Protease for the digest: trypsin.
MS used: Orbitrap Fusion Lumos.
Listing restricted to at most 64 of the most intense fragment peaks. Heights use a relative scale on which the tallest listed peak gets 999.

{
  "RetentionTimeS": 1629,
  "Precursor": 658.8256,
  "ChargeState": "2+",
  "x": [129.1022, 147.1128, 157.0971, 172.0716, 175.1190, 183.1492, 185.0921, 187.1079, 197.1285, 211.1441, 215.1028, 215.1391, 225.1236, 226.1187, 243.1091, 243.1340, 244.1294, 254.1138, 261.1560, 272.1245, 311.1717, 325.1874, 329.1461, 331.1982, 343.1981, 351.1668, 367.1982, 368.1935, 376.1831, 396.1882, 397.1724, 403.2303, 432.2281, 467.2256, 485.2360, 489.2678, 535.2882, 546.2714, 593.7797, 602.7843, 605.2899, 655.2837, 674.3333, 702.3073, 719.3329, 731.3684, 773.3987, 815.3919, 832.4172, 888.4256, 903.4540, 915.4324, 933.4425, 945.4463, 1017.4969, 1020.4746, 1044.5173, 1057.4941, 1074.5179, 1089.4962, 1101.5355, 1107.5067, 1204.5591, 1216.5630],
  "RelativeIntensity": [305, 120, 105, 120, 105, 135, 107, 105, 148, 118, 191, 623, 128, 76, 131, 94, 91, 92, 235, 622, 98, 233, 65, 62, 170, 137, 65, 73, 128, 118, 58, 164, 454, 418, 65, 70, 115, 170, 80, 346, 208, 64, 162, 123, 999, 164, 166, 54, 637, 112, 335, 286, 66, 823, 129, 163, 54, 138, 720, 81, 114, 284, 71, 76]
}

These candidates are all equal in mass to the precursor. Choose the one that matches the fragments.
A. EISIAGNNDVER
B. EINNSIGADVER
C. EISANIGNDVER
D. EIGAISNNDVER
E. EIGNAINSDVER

The answer is E.

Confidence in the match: 99%
What each peak is: 175.1190 = y1 +R | 403.2303 = y3 +VE | 605.2899 = y5 +SD | 719.3329 = y6 +N | 832.4172 = y7 +I | 903.4540 = y8 +A | 1017.4969 = y9 +N | 1074.5179 = y10 +G | 243.1340 = b2 +EI | 485.2360 = b5 +GNA | 702.3073 = y6-NH3 | 351.1668 = y6-H2O++ | 815.3919 = y7-NH3 | 1057.4941 = y10-NH3 | 225.1236 = b2-H2O | 396.1882 = b4-H2O | 397.1724 = b4-NH3 | 467.2256 = b5-H2O | 215.1391 = a2 | 172.0716 = int(GN) | 187.1079 = int(DV-CO) | 215.1028 = int(DV) | 243.1091 = int(GNA)